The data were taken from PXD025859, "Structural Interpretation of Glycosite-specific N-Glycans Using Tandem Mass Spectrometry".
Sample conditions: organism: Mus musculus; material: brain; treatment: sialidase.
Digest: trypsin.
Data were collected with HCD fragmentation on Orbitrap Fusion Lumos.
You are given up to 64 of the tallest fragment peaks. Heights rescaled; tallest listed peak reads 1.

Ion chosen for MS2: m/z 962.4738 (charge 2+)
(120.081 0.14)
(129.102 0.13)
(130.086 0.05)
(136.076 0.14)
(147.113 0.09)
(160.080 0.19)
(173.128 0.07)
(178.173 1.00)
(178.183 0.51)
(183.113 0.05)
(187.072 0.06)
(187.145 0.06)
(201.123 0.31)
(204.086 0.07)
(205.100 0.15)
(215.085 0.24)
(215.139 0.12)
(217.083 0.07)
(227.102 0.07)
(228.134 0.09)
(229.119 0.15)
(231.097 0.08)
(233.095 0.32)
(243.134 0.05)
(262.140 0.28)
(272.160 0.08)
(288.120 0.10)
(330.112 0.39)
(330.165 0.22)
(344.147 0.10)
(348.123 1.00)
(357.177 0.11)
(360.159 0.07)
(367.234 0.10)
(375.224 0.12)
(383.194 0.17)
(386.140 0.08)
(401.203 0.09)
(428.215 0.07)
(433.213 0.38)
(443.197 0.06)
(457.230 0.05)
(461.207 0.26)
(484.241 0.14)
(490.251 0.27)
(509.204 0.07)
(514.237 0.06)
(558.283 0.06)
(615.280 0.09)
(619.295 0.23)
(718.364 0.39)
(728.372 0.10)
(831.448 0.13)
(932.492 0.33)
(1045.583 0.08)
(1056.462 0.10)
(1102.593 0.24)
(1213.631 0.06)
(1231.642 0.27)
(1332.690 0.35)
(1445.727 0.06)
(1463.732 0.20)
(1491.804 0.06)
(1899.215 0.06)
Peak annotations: [(147.113, "y1 +K"), (262.140, "y2 +N[+0.9840]"), (375.224, "y3 +I"), (490.251, "y4 +D"), (619.295, "y5 +E"), (718.364, "y6 +V"), (831.448, "y7 +I"), (932.492, "y8 +T"), (1045.583, "y9 +I"), (1102.593, "y10 +G"), (1231.642, "y11 +E"), (1332.690, "y12 +T"), (1463.732, "y13 +M"), (233.095, "b2 +MT"), (348.123, "b3 +D"), (461.207, "b4 +I"), (129.102, "y1-H2O"), (130.086, "y1-NH3"), (1213.631, "y11-H2O"), (1445.727, "y13-H2O"), (215.085, "b2-H2O"), (330.112, "b3-H2O"), (443.197, "b4-H2O"), (205.100, "a2"), (433.213, "a4"), (187.072, "internal EG"), (187.145, "internal IT-CO"), (201.123, "internal DI-CO"), (215.139, "internal IT"), (217.083, "internal TD"), (229.119, "internal DI"), (231.097, "internal TE"), (272.160, "internal GIT"), (288.120, "internal TEG"), (330.165, "internal TDI"), (344.147, "internal VED"), (360.159, "internal DIM"), (401.203, "internal TEGI"), (457.230, "internal IVED")]
Best hit: MTDIMTEGITIVEDIN[+0.9840]K
Posterior probability: 99%
Runners-up: none
Modifications: deamidation on N16
Monoisotopic mass: 1922.9217 Da
Error: +5.9 ppm
Cleavages seen: 15 of 16
Measured neutral mass: 1922.933 Da
Order not shown by the fragments: M1-T2